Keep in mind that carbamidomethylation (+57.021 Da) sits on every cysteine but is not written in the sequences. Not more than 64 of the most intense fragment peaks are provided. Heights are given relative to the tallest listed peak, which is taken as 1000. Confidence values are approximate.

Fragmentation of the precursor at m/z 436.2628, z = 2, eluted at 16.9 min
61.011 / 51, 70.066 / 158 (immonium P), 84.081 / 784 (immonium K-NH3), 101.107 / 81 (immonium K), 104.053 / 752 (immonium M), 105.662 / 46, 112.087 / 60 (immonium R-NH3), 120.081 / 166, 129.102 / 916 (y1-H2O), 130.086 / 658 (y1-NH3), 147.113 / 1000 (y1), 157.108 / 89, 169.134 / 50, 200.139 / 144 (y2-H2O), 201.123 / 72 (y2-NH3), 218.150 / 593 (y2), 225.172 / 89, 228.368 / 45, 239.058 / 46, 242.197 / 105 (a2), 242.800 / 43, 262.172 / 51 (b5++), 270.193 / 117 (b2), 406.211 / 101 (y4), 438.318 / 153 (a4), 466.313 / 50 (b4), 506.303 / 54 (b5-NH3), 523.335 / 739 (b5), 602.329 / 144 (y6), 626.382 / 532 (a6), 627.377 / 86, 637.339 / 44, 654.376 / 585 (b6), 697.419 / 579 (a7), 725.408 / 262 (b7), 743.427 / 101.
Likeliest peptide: RIPVGMAK (99%)
Monoisotopic mass: 870.5109 Da
Explained intensity: 91%
Bond coverage: 5 of 7
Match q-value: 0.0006
Source protein: short-chain-enoyl-CoA hydratase (crt, E6MHW1)
Organism: Pseudoramibacter alactolyticus
Residues the ladder does not order: R1-I2, P3-V4

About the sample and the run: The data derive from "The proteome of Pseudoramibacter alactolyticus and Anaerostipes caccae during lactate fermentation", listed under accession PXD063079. The study covers Anaerostipes caccae and Pseudoramibacter alactolyticus. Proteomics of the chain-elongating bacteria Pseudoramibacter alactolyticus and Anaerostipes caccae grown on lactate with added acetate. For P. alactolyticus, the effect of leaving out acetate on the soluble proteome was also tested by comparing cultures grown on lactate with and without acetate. Experimental condition: material: cells; time: mid-exponential phase. For digestion, trypsin was used. The peptide ions were fragmented by HCD; the mass spectrometer was Q Exactive.